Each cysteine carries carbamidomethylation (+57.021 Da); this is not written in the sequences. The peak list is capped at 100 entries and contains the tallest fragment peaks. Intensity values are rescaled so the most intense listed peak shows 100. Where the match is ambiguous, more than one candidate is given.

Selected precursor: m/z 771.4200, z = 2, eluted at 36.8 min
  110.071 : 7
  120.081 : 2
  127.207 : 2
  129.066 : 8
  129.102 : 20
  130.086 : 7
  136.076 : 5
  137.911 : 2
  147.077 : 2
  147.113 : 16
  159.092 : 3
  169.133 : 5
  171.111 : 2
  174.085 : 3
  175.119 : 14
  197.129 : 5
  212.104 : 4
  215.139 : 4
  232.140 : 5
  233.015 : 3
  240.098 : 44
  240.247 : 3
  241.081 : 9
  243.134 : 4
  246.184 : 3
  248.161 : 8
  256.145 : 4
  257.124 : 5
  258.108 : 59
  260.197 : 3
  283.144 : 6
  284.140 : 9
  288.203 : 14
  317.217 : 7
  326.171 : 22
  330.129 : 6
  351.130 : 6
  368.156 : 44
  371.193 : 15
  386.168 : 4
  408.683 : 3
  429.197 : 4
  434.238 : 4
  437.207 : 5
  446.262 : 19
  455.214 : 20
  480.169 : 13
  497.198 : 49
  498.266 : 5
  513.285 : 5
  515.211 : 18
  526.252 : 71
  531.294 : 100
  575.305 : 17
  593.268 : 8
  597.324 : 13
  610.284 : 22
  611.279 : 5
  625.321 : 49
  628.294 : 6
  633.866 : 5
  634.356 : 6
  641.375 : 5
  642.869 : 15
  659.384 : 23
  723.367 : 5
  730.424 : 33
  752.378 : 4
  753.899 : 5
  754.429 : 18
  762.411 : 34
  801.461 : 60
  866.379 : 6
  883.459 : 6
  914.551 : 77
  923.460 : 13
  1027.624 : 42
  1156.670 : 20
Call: Q(deam)QQEILAAKPWTK (highly likely, 95%); or QQ(deam)QEILAAKPWTK (less likely, 5%)
The fragments leave the site open.
Modified residues: deamidation on Q1
Chemical formula: C70H112N18O21
Monoisotopic mass: 1540.8249 Da
Matched intensity: 65%
Protein's organism: Homo sapiens
Stretches of unproven order: Q1-Q2
Fragment assignments (best match): 147.11 [y1] | 248.16 [y2] | 434.24 [y3] | 531.29 [y4] | 659.38 [y5] | 730.42 [y6] | 801.46 [y7] | 914.55 [y8] | 1027.62 [y9] | 1156.67 [y10] | 642.87 [y11 2+] | 258.11 [b2] | 386.17 [b3] | 515.21 [b4] | 628.29 [b5] | 883.46 [b8] | 129.10 [y1-H2O] | 130.09 [y1-NH3] | 513.29 [y4-H2O] | 641.38 [y5-H2O] | 633.87 [y11-H2O 2+] | 634.36 [y11-NH3 2+] | 240.10 [b2-H2O] | 241.08 [b2-NH3] | 368.16 [b3-H2O] | 497.20 [b4-H2O] | 610.28 [b5-H2O] | 723.37 [b6-H2O] | 762.41 [prec-H2O 2+] | 215.14 [internal EI-CO] | 243.13 [internal EI] | 256.15 [internal PW-CO] | 257.12 [internal QQ] | 284.14 [internal PW] | 371.19 [internal QEI] | 159.09 [imm. W]

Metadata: Sample: Homo sapiens. Proteolysis: trypsin. MS2 fragmentation method: HCD.